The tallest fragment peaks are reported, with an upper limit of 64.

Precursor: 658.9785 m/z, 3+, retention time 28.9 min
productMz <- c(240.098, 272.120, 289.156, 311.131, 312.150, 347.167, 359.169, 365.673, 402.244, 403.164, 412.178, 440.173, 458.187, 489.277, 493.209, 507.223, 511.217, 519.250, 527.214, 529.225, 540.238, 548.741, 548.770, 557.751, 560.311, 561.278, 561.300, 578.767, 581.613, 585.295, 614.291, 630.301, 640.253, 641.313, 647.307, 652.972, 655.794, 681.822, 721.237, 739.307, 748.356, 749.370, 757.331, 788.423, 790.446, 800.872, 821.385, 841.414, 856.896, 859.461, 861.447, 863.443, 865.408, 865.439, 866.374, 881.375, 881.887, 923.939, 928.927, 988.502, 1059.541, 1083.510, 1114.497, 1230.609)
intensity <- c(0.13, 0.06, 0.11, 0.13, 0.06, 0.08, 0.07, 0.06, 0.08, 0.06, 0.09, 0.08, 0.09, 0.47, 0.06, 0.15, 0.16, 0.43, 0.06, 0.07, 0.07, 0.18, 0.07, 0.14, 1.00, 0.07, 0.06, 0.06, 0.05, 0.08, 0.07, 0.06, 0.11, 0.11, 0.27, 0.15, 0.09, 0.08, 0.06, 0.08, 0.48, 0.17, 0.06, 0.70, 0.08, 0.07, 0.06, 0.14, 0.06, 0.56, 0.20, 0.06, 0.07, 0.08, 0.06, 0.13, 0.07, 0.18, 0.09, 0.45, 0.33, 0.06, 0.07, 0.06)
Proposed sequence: [+57.0215]-ATQQQHDFTLTQTADGR (prob. 0.55); or ATQQQH[+57.0215]DFTLTQTADGR (prob. 0.10)
The site of the modification is ambiguous.
Matched peaks (best match): 347.17 (y3), 519.25 (y5), 647.31 (y6), 748.36 (y7), 861.45 (y8), 923.94 (y16++), 614.29 (b5), 866.37 (b7), 507.22 (b8++), 1114.50 (b9), 557.75 (b9++), 365.67 (y7-H2O++), 800.87 (y14-NH3++), 548.74 (b9-H2O++), 652.97 (p-H2O+++)

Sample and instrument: organism=Homo sapiens. Proteins were subjected to digestion with trypsin.